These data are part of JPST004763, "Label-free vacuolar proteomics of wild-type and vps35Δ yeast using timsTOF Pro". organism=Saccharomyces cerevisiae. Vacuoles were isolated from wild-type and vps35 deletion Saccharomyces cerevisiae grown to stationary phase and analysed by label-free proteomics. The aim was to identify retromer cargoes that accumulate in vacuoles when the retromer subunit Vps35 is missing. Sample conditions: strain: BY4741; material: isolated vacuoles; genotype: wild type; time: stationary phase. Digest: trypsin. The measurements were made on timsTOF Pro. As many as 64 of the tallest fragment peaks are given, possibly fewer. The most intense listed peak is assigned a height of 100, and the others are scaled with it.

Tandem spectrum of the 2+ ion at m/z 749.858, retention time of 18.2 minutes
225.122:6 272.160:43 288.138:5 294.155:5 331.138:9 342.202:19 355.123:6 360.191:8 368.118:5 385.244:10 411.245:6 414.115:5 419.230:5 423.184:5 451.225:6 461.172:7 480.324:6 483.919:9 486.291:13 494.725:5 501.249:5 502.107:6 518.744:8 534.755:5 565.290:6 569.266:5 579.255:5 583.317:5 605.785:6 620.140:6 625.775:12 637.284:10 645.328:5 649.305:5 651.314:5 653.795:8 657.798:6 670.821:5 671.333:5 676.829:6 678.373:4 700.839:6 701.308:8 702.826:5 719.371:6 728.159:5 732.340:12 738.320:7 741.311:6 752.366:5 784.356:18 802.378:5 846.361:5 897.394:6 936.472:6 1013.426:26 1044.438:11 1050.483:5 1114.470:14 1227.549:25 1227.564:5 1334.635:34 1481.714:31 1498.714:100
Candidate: TGLLTNDFDDIM[Oxidation]K - 99%
Formula: C64H103N15O24S
Backbone bonds with an ion: 6 of 12
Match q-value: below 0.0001
Order taken from the database: T1-G2, N6-D7, D9-K13
Fragment assignments:
- 637.284: y5
- 784.356: y6 +F
- 1013.426: y8 +ND
- 1114.470: y9 +T
- 1227.549: y10 +L
- 670.821: y11++ +L
- 272.160: b3 +TGL
- 385.244: b4 +L
- 486.291: b5 +T
- 1498.714: precursor